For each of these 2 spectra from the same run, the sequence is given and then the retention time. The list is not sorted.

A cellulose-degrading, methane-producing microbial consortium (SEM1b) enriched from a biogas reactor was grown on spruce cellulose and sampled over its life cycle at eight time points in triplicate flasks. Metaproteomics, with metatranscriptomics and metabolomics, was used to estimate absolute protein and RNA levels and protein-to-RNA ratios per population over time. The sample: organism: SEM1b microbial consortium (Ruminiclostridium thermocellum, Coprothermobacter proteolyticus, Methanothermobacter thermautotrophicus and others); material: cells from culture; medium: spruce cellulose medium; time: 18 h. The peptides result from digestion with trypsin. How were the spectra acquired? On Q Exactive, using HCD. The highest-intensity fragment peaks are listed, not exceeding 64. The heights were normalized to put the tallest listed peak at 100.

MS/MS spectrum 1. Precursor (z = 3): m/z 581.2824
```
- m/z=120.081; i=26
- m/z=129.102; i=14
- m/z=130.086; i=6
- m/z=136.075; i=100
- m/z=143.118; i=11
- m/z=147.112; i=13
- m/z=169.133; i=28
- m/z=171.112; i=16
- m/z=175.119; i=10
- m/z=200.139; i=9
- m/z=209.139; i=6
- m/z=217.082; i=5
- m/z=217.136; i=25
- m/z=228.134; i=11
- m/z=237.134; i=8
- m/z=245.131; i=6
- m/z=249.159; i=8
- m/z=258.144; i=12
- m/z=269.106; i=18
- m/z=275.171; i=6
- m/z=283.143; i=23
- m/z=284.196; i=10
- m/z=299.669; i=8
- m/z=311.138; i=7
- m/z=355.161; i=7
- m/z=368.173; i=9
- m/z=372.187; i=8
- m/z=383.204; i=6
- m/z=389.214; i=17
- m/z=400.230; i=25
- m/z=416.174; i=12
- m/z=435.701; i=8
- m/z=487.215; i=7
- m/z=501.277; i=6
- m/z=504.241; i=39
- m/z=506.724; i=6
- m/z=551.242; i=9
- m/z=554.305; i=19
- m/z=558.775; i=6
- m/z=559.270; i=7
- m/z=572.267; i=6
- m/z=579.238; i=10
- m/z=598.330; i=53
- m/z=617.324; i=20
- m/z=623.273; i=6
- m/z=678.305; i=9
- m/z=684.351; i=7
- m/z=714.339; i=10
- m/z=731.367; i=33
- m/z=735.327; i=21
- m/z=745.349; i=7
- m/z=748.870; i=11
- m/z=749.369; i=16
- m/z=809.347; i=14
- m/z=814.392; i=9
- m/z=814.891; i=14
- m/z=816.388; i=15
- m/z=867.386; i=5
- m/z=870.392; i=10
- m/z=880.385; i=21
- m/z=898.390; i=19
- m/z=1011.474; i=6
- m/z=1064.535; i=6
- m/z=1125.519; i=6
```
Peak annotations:
imm(Y) 136.075
y4 504.241
y6 731.367
imm(F) 120.081
b7-18 880.385
b6 735.327
y5 617.324
b7 898.390
y3 389.214
y1-18 129.102
y1 147.112
y2-17 258.144
LN internal 228.134
a7 870.392
y6-17 714.339
b4 579.238
LN-28 internal 200.139
a4 551.242
b5 678.305
y3-17 372.187
HV internal 237.134
y4-17 487.215
y1-17 130.086
HV-28 internal 209.139
b9 1125.519
y2 275.171
b8 1011.474
y9 1064.535
Best hit: FFM[Oxidation]HVGYLNIN[Deamidated]NQK [95%]
Recorded at 22.2 min

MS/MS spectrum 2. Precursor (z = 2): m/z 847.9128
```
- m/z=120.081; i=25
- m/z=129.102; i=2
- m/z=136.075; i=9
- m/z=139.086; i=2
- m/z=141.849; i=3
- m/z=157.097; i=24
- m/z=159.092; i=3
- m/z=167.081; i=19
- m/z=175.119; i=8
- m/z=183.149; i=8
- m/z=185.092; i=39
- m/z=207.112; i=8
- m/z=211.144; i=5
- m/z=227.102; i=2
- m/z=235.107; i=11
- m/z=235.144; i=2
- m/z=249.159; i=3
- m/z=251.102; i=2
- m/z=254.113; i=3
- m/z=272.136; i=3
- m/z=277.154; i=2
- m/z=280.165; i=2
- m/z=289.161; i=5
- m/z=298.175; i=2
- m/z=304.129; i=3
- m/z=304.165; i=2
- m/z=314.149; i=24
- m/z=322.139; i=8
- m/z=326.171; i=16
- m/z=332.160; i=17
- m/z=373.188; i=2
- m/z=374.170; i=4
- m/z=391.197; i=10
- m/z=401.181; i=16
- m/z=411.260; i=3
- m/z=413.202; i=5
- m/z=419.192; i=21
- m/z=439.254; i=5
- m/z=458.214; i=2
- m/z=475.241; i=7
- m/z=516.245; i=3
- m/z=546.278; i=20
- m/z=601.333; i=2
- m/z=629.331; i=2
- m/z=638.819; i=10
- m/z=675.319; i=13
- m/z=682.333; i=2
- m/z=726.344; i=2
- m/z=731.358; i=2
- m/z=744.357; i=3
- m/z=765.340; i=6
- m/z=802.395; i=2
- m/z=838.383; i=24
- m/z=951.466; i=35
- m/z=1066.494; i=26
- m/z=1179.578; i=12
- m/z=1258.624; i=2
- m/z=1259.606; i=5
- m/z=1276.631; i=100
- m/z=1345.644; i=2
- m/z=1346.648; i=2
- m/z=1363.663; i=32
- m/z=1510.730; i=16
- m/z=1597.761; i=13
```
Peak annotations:
y10 1276.631
b2 185.092
y7 951.466
y11 1363.663
y8 1066.494
imm(F) 120.081
y6 838.383
b3-18 314.149
a2 157.097
b4 419.192
y4 546.278
b2-18 167.081
b3 332.160
b4-18 401.181
PLD internal 326.171
y12 1510.730
y13 1597.761
y5 675.319
y9 1179.578
SF internal 235.107
y10^2 638.819
a4 391.197
imm(Y) 136.075
SFS internal 322.139
SF-28 internal 207.112
PL-28 internal 183.149
y1 175.119
y3 475.241
y2 289.161
PL internal 211.144
SPLD internal 413.202
PLDL internal 439.254
y10-17 1259.606
b5 516.245
imm(W) 159.092
LY-28 internal 249.159
b7 744.357
SFS-18 internal 304.129
y2-17 272.136
y11^2 682.333
a6 601.333
SPL internal 298.175
b6 629.331
y11-18 1345.644
y11-17 1346.648
SPL-18 internal 280.165
y3-17 458.214
b7-18 726.344
a3 304.165
PLDLYE internal 731.358
LY internal 277.154
y10-18 1258.624
Best hit: PSFSPLDLYEAWNR [99%]
Recorded at 48.1 min